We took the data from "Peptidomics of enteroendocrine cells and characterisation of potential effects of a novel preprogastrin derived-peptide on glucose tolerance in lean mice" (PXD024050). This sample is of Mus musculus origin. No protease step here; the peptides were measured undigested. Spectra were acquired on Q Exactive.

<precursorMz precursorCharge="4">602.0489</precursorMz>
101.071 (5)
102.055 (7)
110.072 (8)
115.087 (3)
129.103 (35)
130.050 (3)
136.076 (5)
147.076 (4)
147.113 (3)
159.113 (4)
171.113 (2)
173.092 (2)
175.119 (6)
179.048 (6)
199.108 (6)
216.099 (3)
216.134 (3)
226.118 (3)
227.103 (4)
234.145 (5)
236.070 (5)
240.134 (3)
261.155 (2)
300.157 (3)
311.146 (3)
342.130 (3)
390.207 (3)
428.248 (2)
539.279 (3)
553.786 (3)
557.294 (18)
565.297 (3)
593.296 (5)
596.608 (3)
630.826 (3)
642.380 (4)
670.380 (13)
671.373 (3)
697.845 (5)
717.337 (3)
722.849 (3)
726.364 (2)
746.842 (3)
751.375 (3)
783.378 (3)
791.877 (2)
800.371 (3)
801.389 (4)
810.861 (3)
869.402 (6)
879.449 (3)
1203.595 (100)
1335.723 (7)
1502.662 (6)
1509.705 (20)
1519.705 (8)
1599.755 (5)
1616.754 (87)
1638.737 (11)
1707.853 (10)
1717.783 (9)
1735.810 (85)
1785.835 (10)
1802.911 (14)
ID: KEGLELPEDEEEKKKMEESK (prob. 0.99)
Molecular formula: C101H169N25O40S; Theoretical neutral mass: 2404.1679 Da; Backbone bonds with an ion: 10 of 19; Taxon: Mus musculus; Order not shown by the fragments: K1-L4, E10-K13, K15-E18
Marked peaks:
101.071 (5) <unassigned>
102.055 (7) <imm. E>
110.072 (8) <unassigned>
115.087 (3) <unassigned>
129.103 (35) <y(1)-H2O>
130.050 (3) <unassigned>
136.076 (5) <unassigned>
147.076 (4) <unassigned>
147.113 (3) <y(1)>
159.113 (4) <unassigned>
171.113 (2) <unassigned>
173.092 (2) <y(3)-H2O++>
175.119 (6) <unassigned>
179.048 (6) <unassigned>
199.108 (6) <unassigned>
216.099 (3) <unassigned>
216.134 (3) <y(2)-H2O>
226.118 (3) <unassigned>
227.103 (4) <unassigned>
234.145 (5) <y(2)>
236.070 (5) <unassigned>
240.134 (3) <b(2)-H2O>
261.155 (2) <unassigned>
300.157 (3) <EGL internal>
311.146 (3) <unassigned>
342.130 (3) <PED internal>
390.207 (3) <unassigned>
428.248 (2) <b(4)>
539.279 (3) <b(5)-H2O>
553.786 (3) <unassigned>
557.294 (18) <b(5)>
565.297 (3) <unassigned>
593.296 (5) <unassigned>
596.608 (3) <unassigned>
630.826 (3) <unassigned>
642.380 (4) <a(6)>
670.380 (13) <b(6)>
671.373 (3) <unassigned>
697.845 (5) <y(11)++>
717.337 (3) <unassigned>
722.849 (3) <unassigned>
726.364 (2) <unassigned>
746.842 (3) <y(12)-NH3++>
751.375 (3) <y(6)>
783.378 (3) <unassigned>
791.877 (2) <unassigned>
800.371 (3) <unassigned>
801.389 (4) <unassigned>
810.861 (3) <y(13)-H2O++>
869.402 (6) <unassigned>
879.449 (3) <y(7)>
1203.595 (100) <unassigned>
1335.723 (7) <unassigned>
1502.662 (6) <unassigned>
1509.705 (20) <y(12)>
1519.705 (8) <unassigned>
1599.755 (5) <unassigned>
1616.754 (87) <unassigned>
1638.737 (11) <y(13)>
1707.853 (10) <unassigned>
1717.783 (9) <y(14)-H2O>
1735.810 (85) <y(14)>
1785.835 (10) <unassigned>
1802.911 (14) <unassigned>